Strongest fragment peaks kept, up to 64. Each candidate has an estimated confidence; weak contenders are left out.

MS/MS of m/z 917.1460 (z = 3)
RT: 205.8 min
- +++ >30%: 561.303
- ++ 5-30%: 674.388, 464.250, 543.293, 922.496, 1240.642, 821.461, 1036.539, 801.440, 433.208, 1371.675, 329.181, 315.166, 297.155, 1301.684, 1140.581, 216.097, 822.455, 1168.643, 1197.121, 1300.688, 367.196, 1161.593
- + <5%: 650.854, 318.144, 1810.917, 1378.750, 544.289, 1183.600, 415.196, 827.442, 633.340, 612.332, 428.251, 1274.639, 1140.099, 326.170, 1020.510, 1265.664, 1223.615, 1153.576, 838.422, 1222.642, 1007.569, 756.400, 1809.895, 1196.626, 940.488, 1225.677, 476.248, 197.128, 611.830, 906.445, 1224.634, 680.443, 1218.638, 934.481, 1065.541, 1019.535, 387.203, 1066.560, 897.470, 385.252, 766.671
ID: VSQLFK[Carbamyl]GHPDLIMGFNTFLPPGYK [0.60]; else [Carbamyl]-VSQLFKGHPDLIMGFNTFLPPGYK [0.40]
The site of the modification is ambiguous.
Protein's organism: Homo sapiens
Precursor neutral mass: 2748.416 Da
Labelled peaks under the best match: 367.196 is y3, 464.250 is y4, 561.303 is y5, 674.388 is y6, 821.461 is y7, 922.496 is y8, 1036.539 is y9, 1183.600 is y10, 1240.642 is y11, 1371.675 is y12, 1809.895 is y16, 1161.593 is y20++, 315.166 is b3, 428.251 is b4, 940.488 is b8, 1265.664 is b11, 633.340 is b11++, 1378.750 is b12, 329.181 is y6-NH3++, 1222.642 is y11-H2O, 1223.615 is y11-NH3, 297.155 is b3-H2O, 1019.535 is b9-H2O, 1020.510 is b9-NH3, 1810.917 is b16-NH3, 216.097 is SQ internal, 318.144 is PGY internal, 326.170 is PDL internal, 415.196 is PPGY internal, 476.248 is SQLF internal

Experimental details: The sample was obtained from Homo sapiens. Experimental condition: strain: LoVo. enzyme=trypsin. The experiment used HCD for fragmentation.